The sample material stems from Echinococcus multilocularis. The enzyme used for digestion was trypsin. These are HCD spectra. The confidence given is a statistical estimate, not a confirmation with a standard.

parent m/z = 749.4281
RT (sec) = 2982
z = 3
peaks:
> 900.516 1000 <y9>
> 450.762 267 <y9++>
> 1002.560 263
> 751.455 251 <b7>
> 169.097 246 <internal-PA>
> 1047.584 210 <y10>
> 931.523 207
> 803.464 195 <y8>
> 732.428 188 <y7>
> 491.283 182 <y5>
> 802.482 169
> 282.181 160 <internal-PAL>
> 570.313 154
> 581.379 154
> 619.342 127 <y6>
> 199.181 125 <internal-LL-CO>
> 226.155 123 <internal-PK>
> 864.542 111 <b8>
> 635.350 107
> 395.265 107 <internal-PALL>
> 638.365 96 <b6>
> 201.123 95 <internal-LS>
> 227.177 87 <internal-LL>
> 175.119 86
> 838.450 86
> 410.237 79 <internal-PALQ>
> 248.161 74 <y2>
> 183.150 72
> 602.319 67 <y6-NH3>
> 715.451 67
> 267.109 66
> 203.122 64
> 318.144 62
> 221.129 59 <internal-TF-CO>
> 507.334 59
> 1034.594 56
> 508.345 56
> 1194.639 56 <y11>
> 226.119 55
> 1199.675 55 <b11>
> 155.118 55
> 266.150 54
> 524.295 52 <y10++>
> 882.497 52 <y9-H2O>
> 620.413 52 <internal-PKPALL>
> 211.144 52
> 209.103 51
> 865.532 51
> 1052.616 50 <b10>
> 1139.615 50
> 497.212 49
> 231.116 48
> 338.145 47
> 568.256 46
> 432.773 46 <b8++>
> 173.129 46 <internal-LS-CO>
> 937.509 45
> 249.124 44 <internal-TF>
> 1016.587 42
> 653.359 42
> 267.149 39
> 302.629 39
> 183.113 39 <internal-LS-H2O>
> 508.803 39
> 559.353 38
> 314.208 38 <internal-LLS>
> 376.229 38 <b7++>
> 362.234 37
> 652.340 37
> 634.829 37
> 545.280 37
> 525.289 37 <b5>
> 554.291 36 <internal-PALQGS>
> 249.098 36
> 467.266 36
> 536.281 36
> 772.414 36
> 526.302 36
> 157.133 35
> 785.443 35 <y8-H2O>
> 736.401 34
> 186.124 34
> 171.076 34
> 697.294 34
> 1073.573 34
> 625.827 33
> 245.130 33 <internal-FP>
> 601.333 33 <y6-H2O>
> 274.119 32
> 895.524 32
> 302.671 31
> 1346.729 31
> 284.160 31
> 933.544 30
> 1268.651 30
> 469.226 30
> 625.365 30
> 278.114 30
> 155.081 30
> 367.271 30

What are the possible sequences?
{"MPKPALLLSTFFPALQGSVTK": 0.99}

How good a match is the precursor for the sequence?
The theoretical m/z is 749.4254, which gives an error of +3.6 ppm.

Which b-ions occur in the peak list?
b5, b6, b7, b8, b10 and b11.